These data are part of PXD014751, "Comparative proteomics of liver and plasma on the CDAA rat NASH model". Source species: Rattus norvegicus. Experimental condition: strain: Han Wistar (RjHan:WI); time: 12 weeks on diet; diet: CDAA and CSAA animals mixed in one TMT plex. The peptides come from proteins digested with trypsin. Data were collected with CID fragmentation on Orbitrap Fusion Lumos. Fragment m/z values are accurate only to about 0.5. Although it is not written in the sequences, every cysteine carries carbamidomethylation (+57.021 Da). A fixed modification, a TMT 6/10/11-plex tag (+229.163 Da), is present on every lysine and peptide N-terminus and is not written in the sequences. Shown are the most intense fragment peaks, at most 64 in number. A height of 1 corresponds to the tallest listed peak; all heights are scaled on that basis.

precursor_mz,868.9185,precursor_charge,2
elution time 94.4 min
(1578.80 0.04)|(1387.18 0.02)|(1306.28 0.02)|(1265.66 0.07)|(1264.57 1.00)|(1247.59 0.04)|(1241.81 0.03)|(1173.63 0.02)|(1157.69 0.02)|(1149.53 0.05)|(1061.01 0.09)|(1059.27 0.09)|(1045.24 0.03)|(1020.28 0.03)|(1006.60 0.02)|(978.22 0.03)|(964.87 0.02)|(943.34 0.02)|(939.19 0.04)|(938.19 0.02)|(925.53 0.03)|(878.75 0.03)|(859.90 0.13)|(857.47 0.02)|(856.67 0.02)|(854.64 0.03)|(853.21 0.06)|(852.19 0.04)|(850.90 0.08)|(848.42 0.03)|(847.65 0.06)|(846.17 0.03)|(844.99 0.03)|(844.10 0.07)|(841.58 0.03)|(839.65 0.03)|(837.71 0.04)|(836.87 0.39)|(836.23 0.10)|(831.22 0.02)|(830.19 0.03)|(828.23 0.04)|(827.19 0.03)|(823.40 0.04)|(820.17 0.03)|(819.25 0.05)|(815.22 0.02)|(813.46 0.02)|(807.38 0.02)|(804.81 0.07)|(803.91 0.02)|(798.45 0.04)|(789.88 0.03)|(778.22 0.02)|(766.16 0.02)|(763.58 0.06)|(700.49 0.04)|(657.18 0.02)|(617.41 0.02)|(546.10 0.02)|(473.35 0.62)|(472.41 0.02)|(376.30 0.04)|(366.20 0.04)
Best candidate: CNINCEEDPK (confidence 0.99)
Modifications: only the fixed ones; Chemical formula: C65[13C]8H119N17[15N]2O25S2; Theoretical neutral mass: 1735.8275 Da; Bonds covered: 4 of 9; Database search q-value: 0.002; Source protein: Alpha-N-acetylgalactosaminidase (Naga, Q66H12); Protein positions: 38-47; Protein's organism: Rattus norvegicus; Precursor neutral mass: 1735.822 Da
Matched peaks:
y(1): 376.30
y(2): 473.35
y(4)-NH3: 700.49
precursor-H2O^2: 859.90
y(6): 1006.60
b(7): 1149.53
b(8)-NH3: 1247.59
b(8): 1264.57
b(8) M+1: 1265.66